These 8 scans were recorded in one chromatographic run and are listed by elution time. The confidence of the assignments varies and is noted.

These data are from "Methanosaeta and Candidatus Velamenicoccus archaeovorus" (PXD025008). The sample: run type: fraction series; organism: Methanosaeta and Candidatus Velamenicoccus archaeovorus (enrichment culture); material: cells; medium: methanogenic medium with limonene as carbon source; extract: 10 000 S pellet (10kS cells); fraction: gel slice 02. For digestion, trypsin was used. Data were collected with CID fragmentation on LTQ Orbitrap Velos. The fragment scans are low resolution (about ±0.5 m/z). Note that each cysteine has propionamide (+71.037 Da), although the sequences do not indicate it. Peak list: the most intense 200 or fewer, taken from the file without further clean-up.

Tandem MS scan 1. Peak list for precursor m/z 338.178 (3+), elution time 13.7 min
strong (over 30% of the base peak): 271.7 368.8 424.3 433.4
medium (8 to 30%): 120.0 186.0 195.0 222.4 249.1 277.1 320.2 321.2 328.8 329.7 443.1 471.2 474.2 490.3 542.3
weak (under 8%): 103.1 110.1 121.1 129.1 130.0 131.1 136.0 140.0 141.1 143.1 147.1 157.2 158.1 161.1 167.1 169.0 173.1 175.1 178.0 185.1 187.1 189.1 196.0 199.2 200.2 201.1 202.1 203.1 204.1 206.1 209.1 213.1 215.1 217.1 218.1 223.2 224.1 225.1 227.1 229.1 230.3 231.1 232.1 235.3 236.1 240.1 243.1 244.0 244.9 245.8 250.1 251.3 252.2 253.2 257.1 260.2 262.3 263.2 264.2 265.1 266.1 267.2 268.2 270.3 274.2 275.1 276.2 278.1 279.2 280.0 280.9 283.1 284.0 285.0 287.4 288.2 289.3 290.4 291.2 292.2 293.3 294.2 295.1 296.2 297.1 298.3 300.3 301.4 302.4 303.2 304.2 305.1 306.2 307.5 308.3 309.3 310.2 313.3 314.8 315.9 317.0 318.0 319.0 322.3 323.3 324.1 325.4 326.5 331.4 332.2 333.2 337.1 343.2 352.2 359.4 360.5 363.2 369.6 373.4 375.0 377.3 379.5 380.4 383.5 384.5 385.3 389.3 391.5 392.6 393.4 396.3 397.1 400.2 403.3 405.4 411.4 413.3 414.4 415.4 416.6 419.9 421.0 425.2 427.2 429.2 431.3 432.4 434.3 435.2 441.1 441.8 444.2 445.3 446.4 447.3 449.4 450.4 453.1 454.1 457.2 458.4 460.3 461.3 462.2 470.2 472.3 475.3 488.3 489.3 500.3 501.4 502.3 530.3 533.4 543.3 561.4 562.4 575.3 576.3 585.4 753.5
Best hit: FEGHPGQIK
P(correct): 75%
Assigned peaks: 368.8 y7++, 271.7 y5++, 433.4 y8++, 424.3 y8-H2O++, 542.3 y5, 249.1 a2, 120.0 imm F, 277.1 b2, 471.2 b4, 195.0 y3++, 236.1 b4++, 543.3 y5 iso1, 445.3 y4, 306.2 a3, 129.1 y1-H2O, 472.3 b4 iso1

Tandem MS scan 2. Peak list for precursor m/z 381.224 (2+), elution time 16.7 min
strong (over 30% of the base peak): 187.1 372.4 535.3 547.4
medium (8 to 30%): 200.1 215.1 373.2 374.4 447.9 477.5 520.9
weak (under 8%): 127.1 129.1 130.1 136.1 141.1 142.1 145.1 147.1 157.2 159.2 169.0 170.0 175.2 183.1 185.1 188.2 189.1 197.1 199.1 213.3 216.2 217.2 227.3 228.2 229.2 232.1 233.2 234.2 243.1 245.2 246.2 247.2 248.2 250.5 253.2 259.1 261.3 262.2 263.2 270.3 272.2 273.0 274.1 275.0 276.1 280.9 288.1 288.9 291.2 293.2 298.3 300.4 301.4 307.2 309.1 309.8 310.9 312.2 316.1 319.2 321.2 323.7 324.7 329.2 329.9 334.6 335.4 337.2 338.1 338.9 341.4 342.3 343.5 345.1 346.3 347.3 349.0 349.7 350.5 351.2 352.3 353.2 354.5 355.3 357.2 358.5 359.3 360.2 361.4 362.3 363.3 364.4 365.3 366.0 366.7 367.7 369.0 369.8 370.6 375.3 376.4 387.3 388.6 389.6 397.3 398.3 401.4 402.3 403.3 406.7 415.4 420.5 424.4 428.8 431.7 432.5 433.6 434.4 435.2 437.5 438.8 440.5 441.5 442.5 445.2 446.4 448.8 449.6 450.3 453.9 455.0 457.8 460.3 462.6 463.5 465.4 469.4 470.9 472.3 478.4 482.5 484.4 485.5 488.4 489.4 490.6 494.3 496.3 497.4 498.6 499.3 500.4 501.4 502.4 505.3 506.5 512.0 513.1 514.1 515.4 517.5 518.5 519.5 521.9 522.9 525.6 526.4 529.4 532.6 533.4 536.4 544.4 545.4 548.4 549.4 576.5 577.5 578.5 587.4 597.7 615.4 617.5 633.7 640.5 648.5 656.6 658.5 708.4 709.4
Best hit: DVTVVTK
P(correct): 70%
Assigned peaks: 547.4 y5, 372.4 prec-H2O++, 187.1 a2, 215.1 b2, 548.4 y5 iso1, 446.4 y4, 397.3 b4-H2O, 347.3 y3, 316.1 b3

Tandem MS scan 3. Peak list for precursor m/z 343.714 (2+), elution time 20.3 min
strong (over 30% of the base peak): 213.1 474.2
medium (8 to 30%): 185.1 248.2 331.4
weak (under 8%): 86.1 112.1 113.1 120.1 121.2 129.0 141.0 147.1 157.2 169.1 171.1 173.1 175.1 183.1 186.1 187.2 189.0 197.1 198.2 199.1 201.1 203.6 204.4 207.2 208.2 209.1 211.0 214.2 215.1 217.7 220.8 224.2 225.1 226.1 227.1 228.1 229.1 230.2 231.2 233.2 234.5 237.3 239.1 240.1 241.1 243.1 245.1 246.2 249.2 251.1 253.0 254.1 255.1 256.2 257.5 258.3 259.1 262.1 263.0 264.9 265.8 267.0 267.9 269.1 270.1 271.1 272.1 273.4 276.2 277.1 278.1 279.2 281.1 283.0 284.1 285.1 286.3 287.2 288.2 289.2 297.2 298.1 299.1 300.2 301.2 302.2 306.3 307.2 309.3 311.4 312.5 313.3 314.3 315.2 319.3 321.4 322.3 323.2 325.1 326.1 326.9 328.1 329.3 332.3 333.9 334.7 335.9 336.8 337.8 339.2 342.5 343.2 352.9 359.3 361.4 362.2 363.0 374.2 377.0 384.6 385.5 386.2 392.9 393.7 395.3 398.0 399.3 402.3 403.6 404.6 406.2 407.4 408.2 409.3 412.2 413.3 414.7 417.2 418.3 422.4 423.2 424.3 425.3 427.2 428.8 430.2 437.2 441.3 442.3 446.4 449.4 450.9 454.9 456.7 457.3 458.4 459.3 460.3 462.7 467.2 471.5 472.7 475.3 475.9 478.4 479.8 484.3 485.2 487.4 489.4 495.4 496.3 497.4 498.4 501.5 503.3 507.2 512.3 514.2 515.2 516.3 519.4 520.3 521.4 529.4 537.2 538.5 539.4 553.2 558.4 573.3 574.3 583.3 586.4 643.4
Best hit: not identified

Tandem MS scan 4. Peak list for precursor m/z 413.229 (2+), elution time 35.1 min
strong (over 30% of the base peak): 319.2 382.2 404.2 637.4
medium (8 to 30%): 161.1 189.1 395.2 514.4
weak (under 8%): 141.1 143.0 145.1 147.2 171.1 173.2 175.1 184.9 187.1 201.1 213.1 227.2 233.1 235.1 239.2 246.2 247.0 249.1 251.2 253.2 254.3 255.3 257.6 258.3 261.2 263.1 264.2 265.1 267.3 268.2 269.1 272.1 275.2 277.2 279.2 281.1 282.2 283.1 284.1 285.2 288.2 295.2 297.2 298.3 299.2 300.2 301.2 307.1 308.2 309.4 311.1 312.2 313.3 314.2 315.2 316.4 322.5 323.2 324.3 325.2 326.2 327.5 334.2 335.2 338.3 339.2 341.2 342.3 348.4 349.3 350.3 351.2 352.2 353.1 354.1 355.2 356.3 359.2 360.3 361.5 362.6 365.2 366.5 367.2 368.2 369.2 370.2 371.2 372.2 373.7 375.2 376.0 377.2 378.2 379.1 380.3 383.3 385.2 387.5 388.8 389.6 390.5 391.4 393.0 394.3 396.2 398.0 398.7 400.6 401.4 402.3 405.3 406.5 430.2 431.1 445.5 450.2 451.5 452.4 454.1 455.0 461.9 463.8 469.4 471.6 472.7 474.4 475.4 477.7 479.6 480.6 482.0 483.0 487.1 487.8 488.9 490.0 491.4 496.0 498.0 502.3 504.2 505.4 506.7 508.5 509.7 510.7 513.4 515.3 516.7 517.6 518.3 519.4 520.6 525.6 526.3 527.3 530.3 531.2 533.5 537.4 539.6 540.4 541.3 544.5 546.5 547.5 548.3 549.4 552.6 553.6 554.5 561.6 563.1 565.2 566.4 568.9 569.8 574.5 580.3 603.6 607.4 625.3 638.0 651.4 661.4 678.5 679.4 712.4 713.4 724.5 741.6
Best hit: TSPFFVK
P(correct): 50%
Assigned peaks: 637.4 y5, 404.2 prec-H2O++, 319.2 y5++, 189.1 b2, 161.1 a2

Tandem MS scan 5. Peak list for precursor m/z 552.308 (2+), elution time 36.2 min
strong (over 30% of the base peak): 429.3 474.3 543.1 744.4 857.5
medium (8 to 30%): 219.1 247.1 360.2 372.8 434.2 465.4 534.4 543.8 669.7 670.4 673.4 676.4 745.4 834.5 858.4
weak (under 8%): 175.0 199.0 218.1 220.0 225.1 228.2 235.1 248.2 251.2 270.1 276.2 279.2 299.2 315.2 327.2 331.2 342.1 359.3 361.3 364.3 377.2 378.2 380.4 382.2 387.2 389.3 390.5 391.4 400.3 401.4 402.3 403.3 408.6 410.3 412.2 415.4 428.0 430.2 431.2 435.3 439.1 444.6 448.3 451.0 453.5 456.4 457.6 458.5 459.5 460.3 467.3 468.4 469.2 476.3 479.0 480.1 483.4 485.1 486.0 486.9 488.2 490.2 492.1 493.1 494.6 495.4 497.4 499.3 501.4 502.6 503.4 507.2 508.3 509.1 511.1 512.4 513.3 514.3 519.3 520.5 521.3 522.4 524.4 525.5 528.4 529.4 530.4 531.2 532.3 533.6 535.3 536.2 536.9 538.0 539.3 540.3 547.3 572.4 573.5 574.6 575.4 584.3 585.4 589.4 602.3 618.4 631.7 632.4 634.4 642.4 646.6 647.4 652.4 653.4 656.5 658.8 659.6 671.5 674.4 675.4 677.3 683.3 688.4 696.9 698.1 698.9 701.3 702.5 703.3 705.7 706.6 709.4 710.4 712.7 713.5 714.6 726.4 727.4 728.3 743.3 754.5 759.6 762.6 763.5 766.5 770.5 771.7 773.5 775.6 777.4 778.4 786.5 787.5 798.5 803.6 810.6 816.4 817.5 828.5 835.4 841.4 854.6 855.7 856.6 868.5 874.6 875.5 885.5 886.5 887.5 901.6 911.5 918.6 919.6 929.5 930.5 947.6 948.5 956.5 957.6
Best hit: FVLPQAAETK
P(correct): 99%
Assigned peaks: 543.1 prec-H2O++, 744.4 y7, 857.5 y8, 429.3 y8++ or a4, 247.1 b2, 745.4 y7 iso1, 360.2 b3, 219.1 a2, 858.4 y8 iso1, 372.8 y7++, 377.2 y3, 248.2 y2, 956.5 y9, 519.3 y5, 378.2 y3 iso1, 520.5 y5 iso1, 361.3 b3 iso1

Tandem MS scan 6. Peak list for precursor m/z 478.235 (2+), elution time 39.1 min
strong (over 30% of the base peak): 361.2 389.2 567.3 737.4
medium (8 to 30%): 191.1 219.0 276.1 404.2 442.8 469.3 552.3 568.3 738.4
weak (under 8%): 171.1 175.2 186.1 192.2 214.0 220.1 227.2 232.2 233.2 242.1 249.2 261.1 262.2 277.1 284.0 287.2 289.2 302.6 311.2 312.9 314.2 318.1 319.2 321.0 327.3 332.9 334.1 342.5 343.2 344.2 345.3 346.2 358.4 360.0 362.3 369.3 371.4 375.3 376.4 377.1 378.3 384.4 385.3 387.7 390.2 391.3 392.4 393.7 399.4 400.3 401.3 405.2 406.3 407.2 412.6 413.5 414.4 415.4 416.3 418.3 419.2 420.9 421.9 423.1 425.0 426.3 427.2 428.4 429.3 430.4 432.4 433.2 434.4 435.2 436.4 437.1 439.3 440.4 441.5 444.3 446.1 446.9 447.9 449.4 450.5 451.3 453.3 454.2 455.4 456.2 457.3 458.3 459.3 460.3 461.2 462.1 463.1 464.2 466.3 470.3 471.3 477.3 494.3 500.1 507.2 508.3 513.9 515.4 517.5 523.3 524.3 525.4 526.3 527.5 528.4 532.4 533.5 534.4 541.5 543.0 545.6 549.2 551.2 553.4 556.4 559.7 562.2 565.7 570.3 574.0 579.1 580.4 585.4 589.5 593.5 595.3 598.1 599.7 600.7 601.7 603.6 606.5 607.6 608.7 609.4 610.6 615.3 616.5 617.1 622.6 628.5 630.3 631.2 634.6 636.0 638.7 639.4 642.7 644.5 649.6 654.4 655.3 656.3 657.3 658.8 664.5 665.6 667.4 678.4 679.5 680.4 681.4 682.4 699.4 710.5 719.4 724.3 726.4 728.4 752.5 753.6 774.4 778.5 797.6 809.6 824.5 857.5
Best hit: AFGKDFDR
P(correct): 75%
Assigned peaks: 737.4 y6, 404.2 b4, 469.3 prec-H2O++, 552.3 y4, 738.4 y6 iso1, 191.1 a2, 219.0 b2, 276.1 b3, 442.8 y7++, 680.4 y5, 405.2 b4 iso1, 553.4 y4 iso1, 369.3 y6++, 681.4 y5 iso1

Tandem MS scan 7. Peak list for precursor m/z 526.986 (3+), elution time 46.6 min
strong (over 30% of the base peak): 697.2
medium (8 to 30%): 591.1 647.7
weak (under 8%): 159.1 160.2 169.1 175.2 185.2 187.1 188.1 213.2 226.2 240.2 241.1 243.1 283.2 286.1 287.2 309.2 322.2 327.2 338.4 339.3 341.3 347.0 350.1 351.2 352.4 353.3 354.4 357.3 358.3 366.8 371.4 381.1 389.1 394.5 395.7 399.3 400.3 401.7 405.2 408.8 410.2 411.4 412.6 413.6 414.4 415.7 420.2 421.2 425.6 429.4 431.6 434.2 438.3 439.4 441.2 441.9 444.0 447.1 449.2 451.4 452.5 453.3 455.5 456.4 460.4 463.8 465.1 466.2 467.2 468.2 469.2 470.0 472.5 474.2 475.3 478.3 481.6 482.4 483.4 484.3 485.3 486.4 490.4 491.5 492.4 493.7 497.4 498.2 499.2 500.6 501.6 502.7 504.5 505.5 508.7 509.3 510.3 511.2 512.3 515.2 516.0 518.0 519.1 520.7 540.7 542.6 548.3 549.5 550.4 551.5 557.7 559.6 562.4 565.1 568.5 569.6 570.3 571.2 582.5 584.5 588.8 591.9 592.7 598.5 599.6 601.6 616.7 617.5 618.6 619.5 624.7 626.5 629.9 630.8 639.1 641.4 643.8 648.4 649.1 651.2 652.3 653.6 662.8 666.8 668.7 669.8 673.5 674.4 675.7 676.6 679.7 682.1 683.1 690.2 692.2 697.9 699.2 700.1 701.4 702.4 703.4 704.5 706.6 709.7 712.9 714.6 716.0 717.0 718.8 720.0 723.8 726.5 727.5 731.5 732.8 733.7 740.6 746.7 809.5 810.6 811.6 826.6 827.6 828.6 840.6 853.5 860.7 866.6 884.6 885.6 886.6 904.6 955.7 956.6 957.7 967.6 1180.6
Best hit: SVVLPGEALEVKPIK
P(correct): 60%
Assigned peaks: 697.2 y13++, 591.1 y11++, 647.7 y12++, 187.1 b2, 159.1 a2

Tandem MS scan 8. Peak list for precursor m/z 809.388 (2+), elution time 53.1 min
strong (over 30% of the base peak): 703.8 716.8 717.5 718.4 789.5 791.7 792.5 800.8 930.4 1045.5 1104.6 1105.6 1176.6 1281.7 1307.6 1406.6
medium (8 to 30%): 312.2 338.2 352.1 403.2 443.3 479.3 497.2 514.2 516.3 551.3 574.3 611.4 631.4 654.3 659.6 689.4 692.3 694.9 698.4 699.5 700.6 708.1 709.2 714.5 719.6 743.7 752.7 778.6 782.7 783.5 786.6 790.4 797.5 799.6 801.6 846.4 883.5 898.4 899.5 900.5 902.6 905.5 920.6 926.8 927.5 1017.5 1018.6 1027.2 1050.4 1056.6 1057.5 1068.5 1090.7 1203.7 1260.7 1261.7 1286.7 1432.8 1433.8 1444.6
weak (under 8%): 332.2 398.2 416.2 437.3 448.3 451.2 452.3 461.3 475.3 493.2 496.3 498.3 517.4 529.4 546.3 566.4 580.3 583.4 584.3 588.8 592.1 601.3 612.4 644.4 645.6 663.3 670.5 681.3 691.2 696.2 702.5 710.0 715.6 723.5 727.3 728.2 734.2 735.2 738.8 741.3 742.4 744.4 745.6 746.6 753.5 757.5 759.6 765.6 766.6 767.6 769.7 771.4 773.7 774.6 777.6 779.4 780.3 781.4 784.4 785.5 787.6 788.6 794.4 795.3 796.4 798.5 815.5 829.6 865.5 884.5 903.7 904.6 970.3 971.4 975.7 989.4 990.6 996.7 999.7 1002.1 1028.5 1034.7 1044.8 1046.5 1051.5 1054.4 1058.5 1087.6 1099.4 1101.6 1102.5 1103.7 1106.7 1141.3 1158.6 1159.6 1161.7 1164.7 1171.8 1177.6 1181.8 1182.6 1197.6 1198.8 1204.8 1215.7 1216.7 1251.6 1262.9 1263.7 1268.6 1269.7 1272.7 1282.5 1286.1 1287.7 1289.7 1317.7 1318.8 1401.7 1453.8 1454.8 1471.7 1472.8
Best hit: no reliable match